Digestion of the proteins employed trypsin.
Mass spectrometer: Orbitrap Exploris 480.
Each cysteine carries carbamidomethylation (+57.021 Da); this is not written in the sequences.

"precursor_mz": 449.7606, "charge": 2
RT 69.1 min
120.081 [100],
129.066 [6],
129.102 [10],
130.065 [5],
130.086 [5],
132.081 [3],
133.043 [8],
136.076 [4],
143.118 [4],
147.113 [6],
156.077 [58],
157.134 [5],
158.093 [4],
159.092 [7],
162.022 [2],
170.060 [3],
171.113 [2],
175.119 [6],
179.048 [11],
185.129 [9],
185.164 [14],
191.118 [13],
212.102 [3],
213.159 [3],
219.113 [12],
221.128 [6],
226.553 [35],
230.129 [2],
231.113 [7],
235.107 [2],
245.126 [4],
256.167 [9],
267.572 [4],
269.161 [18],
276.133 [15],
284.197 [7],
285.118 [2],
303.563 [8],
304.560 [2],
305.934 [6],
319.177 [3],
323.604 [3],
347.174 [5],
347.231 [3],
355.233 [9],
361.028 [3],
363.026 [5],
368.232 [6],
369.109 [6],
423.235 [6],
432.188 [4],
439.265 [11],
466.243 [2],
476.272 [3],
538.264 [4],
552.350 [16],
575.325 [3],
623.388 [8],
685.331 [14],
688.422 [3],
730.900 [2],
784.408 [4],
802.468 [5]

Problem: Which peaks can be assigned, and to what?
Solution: 156.077 y1, 269.161 y2, 368.232 y3, 439.265 y4, 552.350 y5, 623.388 y6, 129.066 b2, 276.133 b3, 347.174 b4, 319.177 a4, 143.118 internal AV-28, 157.134 internal AI-28, 171.113 internal AV, 185.129 internal AI, 185.164 internal VI-28, 191.118 internal AF-28, 213.159 internal VI, 219.113 internal AF, 256.167 internal AIA, 284.197 internal IAV, 355.233 internal AIAV, 120.081 imm(F)

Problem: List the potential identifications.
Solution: GAFAIAVIH (prob. 99%)